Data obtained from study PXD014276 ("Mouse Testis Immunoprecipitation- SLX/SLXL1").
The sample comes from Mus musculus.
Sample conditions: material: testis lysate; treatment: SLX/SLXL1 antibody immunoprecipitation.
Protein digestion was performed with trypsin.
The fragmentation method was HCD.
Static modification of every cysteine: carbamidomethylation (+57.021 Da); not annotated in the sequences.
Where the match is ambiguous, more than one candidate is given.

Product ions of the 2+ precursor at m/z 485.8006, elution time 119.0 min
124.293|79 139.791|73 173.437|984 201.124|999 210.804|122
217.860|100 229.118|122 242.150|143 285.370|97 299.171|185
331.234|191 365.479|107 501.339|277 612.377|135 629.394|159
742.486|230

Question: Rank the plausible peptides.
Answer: DILQGILAK [99%]

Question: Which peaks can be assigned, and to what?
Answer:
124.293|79 [?] 139.791|73 [?] 173.437|984 [?] 201.124|999 [a2] 210.804|122 [?]
217.860|100 [?] 229.118|122 [b2] 242.150|143 [internal LQ] 285.370|97 [?] 299.171|185 [internal LQG]
331.234|191 [y3] 365.479|107 [?] 501.339|277 [y5] 612.377|135 [y6-NH3] 629.394|159 [y6]
742.486|230 [y7]

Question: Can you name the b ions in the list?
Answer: b2.